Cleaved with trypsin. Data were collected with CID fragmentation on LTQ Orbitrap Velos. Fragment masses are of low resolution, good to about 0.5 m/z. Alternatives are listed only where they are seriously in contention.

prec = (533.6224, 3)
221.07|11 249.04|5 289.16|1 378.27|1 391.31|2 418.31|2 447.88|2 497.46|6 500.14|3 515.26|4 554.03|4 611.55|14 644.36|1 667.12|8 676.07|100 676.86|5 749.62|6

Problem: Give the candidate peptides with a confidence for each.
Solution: TFEDIVLHLLENR
Match probability: 0.99
Other contenders: n/a

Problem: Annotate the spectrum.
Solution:
676.07 → y11^2+
611.55 → y10^2+
221.07 → a2
497.46 → y8^2+
749.62 → y12^2+
249.04 → b2
554.03 → y9^2+
500.14 → y12^3+
447.88 → y7^2+
644.36 → y5
289.16 → y2

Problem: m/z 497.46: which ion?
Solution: The peak at m/z 497.46 is y8^2+: the last 8 residues (VLHLLENR), charge 2+.

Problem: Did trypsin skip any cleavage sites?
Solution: None.